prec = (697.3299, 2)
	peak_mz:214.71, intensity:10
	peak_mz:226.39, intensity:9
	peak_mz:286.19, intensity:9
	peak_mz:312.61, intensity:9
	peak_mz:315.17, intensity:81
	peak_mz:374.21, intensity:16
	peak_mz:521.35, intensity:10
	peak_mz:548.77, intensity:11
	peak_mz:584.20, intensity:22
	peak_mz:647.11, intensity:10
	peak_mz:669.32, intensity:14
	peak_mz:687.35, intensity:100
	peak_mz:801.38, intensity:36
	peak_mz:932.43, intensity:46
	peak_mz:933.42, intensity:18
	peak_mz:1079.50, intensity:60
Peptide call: SGK[+42.0106]FMNPTDQAR - strong, 90%
Formula: C58H92N18O20S | Share of listed intensity explained: 77% | Cleavages seen: 5 of 11 | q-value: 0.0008 | Protein's organism: Homo sapiens | Order not fixed by the main ion series: S1-K3, P7-D9, Q10-R12
Peak assignments: y3 = 374.21, y6 = 687.35, y7 = 801.38, y8 = 932.43, y9 = 1079.50, b3 = 315.17, y6-H2O = 669.32

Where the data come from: Species of origin: Homo sapiens. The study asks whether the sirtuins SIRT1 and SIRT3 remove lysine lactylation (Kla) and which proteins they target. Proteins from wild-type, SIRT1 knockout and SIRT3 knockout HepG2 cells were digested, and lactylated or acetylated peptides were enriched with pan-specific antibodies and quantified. Sample conditions: strain: HepG2; material: cells; health: hepatoblastoma; genotype: wild type; extract: lysine acetylation peptide enrichment (pan anti-Kac). The proteins had been digested by trypsin. Instrument used: Q Exactive HF. Fragmentation used: HCD.